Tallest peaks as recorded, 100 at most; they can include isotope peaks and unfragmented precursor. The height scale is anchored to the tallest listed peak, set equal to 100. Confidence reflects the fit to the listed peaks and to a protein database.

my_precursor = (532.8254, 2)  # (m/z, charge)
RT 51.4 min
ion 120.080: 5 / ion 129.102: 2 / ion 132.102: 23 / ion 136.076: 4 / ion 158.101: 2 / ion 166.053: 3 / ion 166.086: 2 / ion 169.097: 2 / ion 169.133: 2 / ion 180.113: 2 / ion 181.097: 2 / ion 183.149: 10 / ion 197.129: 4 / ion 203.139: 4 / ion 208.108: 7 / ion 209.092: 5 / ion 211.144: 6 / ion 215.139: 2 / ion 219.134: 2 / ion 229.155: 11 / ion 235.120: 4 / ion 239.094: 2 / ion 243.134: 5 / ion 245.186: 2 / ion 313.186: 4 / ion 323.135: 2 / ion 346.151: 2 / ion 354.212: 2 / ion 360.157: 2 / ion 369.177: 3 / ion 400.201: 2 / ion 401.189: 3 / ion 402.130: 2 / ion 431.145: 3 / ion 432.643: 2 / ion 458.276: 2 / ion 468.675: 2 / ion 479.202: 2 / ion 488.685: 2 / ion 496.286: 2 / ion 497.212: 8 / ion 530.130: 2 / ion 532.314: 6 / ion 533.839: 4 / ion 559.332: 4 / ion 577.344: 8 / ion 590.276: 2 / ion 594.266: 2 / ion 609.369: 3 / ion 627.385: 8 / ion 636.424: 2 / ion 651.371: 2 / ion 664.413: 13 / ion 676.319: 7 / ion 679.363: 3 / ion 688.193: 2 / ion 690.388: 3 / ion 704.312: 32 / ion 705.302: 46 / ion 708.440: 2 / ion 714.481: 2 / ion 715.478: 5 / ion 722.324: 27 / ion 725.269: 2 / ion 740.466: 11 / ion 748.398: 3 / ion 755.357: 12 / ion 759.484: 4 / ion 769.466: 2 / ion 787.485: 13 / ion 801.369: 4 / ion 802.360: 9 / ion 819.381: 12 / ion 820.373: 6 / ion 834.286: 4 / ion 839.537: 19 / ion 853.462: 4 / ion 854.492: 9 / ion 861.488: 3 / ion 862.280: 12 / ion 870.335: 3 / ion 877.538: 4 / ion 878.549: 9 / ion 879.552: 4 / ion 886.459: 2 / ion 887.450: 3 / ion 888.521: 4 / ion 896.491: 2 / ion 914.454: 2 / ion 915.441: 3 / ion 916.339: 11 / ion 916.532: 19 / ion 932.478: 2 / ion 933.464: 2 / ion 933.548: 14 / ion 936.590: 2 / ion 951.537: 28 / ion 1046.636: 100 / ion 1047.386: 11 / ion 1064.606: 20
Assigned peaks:
132.102	y1
627.385	y5
740.466	y6
839.537	y7
936.590	y8
933.548	b8
243.134	y2-H2O
609.369	y5-H2O
208.108	b2-H2O
209.092	b2-NH3
577.344	b5-NH3
787.485	b7-NH3
916.532	b8-NH3
458.276	b8-H2O^2
Best match: QPVLRPLEL
Reliability: high
Modifications: none; Backbone bonds with an ion: 5 of 8; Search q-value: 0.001; Source protein: Uncharacterized protein C2orf42 (C2orf42, Q9NWW7); Protein positions: 491-499; Organism: Homo sapiens; Neutral mass: 1063.636 Da; Order not shown by the fragments: R5-E8

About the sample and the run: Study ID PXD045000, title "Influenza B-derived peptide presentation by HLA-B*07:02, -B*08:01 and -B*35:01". The sample was obtained from Homo sapiens. Sample details: strain: C1R.B*07:02; material: B-lymphoblastoid cells; genotype: transfected with HLA-B*07:02; treatment: uninfected; extract: HLA class I peptides immunopurified with W6/32 antibody; fraction: pool 5. Note that the peptides were measured with no protease digestion. Instrument used: Q Exactive.